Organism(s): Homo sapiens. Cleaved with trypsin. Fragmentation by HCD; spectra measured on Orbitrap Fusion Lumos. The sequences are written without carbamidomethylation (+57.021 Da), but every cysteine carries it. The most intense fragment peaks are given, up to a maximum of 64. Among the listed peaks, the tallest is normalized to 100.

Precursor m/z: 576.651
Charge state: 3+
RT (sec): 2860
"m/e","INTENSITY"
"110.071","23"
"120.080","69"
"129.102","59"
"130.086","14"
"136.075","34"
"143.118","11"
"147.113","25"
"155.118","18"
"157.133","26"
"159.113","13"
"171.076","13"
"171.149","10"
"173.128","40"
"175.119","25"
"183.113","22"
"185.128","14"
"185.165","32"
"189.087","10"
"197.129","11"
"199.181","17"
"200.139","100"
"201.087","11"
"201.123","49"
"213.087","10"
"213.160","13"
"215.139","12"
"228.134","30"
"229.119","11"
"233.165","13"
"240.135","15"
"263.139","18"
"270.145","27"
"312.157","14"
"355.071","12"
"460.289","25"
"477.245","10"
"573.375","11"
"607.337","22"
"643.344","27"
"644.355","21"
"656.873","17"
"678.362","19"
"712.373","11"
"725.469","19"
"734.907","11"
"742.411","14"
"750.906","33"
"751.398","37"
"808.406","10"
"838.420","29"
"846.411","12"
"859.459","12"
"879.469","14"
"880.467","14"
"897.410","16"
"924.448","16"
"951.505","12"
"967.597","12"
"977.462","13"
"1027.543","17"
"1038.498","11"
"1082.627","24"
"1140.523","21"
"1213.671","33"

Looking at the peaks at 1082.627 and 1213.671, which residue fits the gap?
The gap comes to 131.044. The residue that fits is methionine (M), residue mass 131.040.

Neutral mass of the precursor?
Neutral mass = 3 × (m/z − 1.00728) = 1726.931 Da.

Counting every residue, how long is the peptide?
Number of residues: 15.

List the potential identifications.
NLSTVMDEIHTVLKK [secure]

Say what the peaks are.
200.139 = a(2), 129.102 = y(1)-H2O, 750.906 = y(13)++, 1213.671 = y(10), 228.134 = b(2), 147.113 = y(1), 1082.627 = y(9), 110.071 = immonium H, 607.337 = y(10)++, 1140.523 = b(10), 725.469 = y(6), 656.873 = y(11)++, 130.086 = y(1)-NH3, 967.597 = y(8)